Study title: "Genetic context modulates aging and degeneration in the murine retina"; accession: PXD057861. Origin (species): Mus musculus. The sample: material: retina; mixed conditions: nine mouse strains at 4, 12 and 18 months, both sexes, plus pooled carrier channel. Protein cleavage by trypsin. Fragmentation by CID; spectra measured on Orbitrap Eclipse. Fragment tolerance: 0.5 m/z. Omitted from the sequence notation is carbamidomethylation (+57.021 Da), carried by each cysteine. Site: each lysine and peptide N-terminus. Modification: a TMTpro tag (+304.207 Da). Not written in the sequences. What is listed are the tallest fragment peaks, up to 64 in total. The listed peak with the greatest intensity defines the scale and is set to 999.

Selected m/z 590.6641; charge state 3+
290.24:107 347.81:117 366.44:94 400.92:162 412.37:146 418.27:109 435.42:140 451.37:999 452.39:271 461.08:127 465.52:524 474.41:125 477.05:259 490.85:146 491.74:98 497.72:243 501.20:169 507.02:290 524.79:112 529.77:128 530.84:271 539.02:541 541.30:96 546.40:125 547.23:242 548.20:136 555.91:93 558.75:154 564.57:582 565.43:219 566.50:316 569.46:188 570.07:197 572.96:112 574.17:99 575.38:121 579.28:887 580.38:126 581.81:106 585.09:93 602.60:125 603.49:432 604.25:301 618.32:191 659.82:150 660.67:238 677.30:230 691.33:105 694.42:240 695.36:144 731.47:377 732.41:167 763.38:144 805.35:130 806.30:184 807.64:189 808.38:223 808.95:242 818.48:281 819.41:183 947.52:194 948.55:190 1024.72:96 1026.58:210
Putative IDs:
  IAELSEEDQK [confident]
PTMs: only the fixed ones; Elemental formula: C64[13C]14H130N14[15N]4O27; Monoisotopic mass: 1768.9704 Da; Precursor mass error: +0.0 ppm; Protein's organism: Mus musculus; Precursor neutral mass: 1768.970 Da; Residues the ladder does not order: A2-E3
Peak assignments:
- 347.81: y3 2+
- 400.92: b5-H2O 2+
- 412.37: y4 2+
- 418.27: b1
- 451.37: y1
- 452.39: y1 M+1
- 465.52: b6-H2O 2+
- 474.41: b6 2+
- 539.02: b7 2+
- 579.28: y2
- 580.38: y2 M+1
- 618.32: b3
- 677.30: y9 2+ or y3-NH3
- 694.42: y3
- 731.47: b4
- 732.41: b4 M+1
- 818.48: b5
- 819.41: b5 M+1
- 947.52: b6